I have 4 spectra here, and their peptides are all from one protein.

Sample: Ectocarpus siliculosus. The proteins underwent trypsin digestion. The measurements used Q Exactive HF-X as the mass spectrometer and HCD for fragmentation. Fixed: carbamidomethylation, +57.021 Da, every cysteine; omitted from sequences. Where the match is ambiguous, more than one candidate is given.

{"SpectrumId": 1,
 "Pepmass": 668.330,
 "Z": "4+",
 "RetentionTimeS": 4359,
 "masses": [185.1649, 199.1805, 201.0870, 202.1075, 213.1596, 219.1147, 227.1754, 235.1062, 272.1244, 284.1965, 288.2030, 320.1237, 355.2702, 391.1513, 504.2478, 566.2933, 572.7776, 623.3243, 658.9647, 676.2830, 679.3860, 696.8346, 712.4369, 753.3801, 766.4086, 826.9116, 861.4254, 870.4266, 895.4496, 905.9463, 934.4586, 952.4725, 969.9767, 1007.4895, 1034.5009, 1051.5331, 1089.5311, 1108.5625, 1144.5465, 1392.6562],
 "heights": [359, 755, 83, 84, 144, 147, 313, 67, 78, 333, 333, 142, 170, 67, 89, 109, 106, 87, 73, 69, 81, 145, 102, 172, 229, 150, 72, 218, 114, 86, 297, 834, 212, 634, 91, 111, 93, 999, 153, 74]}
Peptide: IVGDFAEAGASFITFHPEASPHVDR - 99%
Assignments:
185.1649,a2
213.1596,b2
272.1244,int VGD
320.1237,int GDF
504.2478,y9 2+
572.7776,y10 2+
623.3243,y5
696.8346,y12 2+
753.3801,y13 2+
826.9116,y14 2+
861.4254,y15-H2O 2+
870.4266,y15 2+
905.9463,y16 2+
934.4586,y17 2+
969.9767,y18 2+
1007.4895,y9
1034.5009,y19 2+
1144.5465,y10
1392.6562,y12
Further peaks fit a co-eluting peptide: LIGVGESLYDLR (2+), giving b2 227.1754, b3 284.1965, y2 288.2030, y4 566.2933, y6 766.4086, y7 895.4496, y8 952.4725, y10 1108.5625

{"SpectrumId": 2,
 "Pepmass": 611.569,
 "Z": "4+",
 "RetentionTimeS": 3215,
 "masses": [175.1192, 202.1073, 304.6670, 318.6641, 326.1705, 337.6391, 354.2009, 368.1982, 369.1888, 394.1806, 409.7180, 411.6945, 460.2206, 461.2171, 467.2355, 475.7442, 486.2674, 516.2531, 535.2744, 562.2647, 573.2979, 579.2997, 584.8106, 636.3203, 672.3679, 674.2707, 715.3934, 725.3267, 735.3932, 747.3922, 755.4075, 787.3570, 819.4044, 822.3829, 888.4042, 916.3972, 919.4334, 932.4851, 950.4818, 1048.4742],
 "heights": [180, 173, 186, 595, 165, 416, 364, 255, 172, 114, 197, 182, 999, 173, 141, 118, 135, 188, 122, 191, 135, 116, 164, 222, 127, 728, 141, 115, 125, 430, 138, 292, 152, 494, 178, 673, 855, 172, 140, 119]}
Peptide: GLRDHGVTNPIDVHLM(ox)VSPVDR - 99%
Assignments:
175.1192,y1
318.6641,b6 2+
326.1705,int PID
368.1982,b7 2+
409.7180,b8-H2O 2+
467.2355,b9-NH3 2+
475.7442,b9 2+
486.2674,y4
535.2744,y9 2+
573.2979,y5
579.2997,b5
584.8106,y10 2+
636.3203,b6
672.3679,y6
715.3934,y13-CH4SO 2+
735.3932,b7
747.3922,y13 2+
755.4075,y7-CH4SO
819.4044,y7
932.4851,y8
950.4818,b9

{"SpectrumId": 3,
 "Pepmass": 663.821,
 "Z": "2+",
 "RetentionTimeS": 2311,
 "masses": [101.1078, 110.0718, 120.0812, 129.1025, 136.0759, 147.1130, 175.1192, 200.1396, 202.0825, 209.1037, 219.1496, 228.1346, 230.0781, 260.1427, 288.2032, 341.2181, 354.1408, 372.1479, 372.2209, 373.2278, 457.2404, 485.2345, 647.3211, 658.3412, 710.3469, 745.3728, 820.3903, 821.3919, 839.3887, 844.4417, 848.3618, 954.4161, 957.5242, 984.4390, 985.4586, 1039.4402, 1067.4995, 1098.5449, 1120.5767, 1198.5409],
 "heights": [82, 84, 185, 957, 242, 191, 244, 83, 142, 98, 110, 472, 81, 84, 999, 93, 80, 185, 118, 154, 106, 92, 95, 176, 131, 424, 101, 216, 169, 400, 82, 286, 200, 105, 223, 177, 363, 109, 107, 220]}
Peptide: KMIDESGYDIR - 99%
Assignments:
101.1078,a1
136.0759,immonium Y
175.1192,y1
260.1427,b2
288.2032,y2
373.2278,b3
710.3469,y6
839.3887,y7
954.4161,y8
1039.4402,b9
1067.4995,y9
1198.5409,y10

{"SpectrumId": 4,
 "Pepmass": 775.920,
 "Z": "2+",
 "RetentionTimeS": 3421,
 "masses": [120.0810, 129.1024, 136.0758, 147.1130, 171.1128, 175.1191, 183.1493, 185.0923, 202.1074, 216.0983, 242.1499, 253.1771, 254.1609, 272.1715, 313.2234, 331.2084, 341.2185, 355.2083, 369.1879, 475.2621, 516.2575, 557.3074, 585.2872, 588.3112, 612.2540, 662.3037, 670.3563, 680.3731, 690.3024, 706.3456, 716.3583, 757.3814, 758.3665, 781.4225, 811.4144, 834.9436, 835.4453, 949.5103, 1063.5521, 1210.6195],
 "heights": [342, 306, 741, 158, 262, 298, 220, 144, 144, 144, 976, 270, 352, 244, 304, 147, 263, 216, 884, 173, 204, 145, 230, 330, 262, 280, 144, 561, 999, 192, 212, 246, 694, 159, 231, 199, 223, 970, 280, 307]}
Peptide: AGLVFNPATPLDHAK - 99%
Assignments:
120.0810,immonium F
129.1024,y1-H2O
147.1130,y1
242.1499,b3
313.2234,a4
341.2185,b4
355.2083,y3
475.2621,y9 2+
680.3731,y6
781.4225,y7
949.5103,y9
1063.5521,y10
1210.6195,y11

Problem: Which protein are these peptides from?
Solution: Ribulose-phosphate 3-epimerase (RPE, D8LBH8).

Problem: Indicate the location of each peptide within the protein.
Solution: GLRDHGVTNPIDVHLMVSPVDR (102-123), IVGDFAEAGASFITFHPEASPHVDR (124-148), AGLVFNPATPLDHAK (160-174), KMIDESGYDIR (210-220).

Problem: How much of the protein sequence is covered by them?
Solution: They account for 73 of the protein's 276 residues (26%).